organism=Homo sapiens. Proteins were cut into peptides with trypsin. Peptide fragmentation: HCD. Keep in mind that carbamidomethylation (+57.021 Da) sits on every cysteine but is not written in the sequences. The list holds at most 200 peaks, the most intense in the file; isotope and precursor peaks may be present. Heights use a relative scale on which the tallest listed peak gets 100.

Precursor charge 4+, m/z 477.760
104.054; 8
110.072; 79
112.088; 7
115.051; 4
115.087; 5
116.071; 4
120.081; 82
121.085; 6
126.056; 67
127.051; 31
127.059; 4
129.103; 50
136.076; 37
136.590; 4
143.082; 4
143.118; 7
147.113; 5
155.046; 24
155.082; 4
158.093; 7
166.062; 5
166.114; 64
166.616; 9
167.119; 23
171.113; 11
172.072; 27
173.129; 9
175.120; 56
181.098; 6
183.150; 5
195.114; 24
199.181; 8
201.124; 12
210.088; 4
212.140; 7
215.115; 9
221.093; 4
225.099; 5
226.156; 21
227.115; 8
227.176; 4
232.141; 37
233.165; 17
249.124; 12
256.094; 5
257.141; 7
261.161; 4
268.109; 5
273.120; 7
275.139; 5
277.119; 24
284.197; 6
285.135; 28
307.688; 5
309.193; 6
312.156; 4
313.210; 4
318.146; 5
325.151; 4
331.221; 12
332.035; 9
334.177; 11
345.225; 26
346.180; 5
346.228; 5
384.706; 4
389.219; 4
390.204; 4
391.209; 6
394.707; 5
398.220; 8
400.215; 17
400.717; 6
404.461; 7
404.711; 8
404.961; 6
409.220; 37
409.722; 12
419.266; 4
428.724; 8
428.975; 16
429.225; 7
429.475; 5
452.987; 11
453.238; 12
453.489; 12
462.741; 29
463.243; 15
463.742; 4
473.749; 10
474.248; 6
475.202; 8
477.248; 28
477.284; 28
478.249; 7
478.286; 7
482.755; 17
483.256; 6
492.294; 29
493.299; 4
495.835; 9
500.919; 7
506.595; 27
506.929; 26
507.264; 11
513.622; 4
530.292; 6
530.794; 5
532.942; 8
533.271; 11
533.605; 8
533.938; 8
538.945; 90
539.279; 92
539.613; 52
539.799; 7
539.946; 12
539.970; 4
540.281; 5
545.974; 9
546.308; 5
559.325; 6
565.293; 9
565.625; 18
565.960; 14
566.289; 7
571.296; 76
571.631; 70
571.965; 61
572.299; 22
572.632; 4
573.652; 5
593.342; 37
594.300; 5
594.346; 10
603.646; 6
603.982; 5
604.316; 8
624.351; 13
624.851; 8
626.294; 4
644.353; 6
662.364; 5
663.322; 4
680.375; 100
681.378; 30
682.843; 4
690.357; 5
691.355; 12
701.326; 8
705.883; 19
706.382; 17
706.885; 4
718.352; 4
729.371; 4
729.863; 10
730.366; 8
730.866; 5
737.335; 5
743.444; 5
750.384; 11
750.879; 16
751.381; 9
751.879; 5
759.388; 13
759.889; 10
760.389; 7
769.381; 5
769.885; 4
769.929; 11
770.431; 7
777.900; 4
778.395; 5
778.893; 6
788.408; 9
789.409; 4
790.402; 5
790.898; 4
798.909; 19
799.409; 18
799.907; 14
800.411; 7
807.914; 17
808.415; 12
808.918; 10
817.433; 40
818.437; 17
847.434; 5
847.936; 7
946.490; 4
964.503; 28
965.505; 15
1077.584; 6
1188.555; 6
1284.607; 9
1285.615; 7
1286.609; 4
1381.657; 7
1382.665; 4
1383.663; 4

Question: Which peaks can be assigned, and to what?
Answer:
* 680.375 = y6
* 120.081 = immonium F
* 110.072 = immonium H
* 175.120 = y1
* 817.433 = y7
* 409.220 = y7²⁺
* 136.076 = immonium Y
* 232.141 = y2
* 593.342 = y5
* 681.378 = y6+i
* 492.294 = y4
* 964.503 = y8
* 285.135 = internal FH
* 172.072 = b2
* 345.225 = y3
* 155.046 = b2-NH3
* 226.156 = internal PK
* 705.883 = y12²⁺
* 482.755 = y8²⁺
* 400.215 = y7-H2O²⁺
* 706.382 = y12²⁺+i
* 818.437 = y7+i
* 233.165 = internal IF-CO
* 965.505 = y8+i
* 624.351 = y11²⁺
* 409.722 = y7²⁺+i
* 249.124 = internal TF
* 769.929 = y13²⁺
* 334.177 = internal YGL
* 171.113 = internal GL
* 473.749 = y8-H2O²⁺
* 594.346 = y5+i
* 545.974 = y14³⁺
* 215.115 = y2-NH3
* 199.181 = internal LI-CO
* 701.326 = b7-NH3
* 624.851 = y11²⁺+i
* 398.220 = internal IFH
* 112.088 = immonium R-NH3
* 143.118 = internal GL-CO
* 770.431 = y13²⁺+i
* 273.120 = b3
* 257.141 = internal FH-CO
* 158.093 = y1-NH3
* 400.717 = y7-H2O²⁺+i
* 474.248 = y8-H2O²⁺+i
* 1077.584 = y9
* 284.197 = internal GLI
* 483.256 = y8²⁺+i
* 121.085 = immonium F+i
* 559.325 = internal PKYGL
* 530.292 = y9-H2O²⁺
* 690.357 = a7
* 530.794 = y9-H2O²⁺+i
* 225.099 = internal HS
* 662.364 = y6-H2O
* 546.308 = y14³⁺+i
* 256.094 = b3-NH3
* 346.228 = y3+i
* 946.490 = y8-H2O
* 221.093 = internal YG
* 389.219 = internal PKY
* 513.622 = y13³⁺
* 227.176 = internal LI
* 493.299 = y4+i
* 261.161 = internal IF
* 706.885 = y12²⁺+2i
* 718.352 = b7

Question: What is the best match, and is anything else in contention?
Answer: GNTPKYGLIFHSTFIGR, probability 99%

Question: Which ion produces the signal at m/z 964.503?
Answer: m/z 964.503 is identified as y8, representing the last 8 residues (FHSTFIGR), charge 1+.

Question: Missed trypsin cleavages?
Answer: It contains 1, located after K5.

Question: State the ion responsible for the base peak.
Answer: mz=680.375; ion=y6; description=the last 6 residues (STFIGR), charge 1+

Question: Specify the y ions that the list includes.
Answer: y1, y2, y3, y4, y5, y6, y7, y8, y9, y11, y12, y13 and y14.